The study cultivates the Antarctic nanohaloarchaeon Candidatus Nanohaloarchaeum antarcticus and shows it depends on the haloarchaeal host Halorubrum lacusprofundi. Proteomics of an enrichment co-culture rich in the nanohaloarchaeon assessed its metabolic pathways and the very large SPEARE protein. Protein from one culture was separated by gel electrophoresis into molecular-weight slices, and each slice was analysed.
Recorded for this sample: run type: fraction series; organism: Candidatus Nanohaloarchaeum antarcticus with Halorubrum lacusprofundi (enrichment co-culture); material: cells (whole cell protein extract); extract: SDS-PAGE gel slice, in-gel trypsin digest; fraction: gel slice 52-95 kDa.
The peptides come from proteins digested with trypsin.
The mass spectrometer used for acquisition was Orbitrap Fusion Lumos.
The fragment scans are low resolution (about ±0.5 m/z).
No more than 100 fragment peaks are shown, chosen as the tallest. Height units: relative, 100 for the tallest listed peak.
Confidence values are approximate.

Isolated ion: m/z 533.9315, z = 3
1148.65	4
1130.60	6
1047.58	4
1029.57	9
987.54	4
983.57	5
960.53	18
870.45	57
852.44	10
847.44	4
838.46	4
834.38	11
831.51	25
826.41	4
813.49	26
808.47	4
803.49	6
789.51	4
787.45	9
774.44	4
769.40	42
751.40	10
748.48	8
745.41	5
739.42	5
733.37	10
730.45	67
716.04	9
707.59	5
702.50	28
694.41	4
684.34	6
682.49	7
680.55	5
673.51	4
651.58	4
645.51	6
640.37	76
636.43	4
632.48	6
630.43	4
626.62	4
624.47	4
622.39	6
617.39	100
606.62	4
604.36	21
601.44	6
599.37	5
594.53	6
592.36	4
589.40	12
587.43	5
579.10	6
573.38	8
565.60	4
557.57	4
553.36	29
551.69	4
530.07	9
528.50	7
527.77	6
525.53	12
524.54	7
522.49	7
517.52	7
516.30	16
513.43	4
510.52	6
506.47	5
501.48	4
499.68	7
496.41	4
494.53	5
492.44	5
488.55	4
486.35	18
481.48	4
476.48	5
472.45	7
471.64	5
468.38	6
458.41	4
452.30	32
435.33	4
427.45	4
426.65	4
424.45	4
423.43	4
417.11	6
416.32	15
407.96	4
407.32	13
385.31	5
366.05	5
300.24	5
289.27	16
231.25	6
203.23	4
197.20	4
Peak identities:
y3 289.27
b7-H2O²⁺ 407.32
b7²⁺ 416.32
y4 452.30
b4 486.35
y9²⁺ 492.44
y5 553.36
a5 589.40
b5 617.39
y6-H2O 622.39
y6 640.37
a6 702.50
b6 730.45
y7-H2O 751.40
y7 769.40
b7-H2O 813.49
b7 831.51
y8-H2O 852.44
y8 870.45
b8 960.53
y9 983.57
b9-H2O 1029.57
b9 1047.58
b10 1148.65
Assignment: RVETMITESTYGGR
Confidence: 0.99
PTMs: none
Elemental formula: C66H110N20O24S
Monoisotopic mass: 1598.7723 Da
Explained intensity: 59%
Bonds covered: 8 of 13
Observed mass: 1598.773 Da
Termini: one end was not made by the enzyme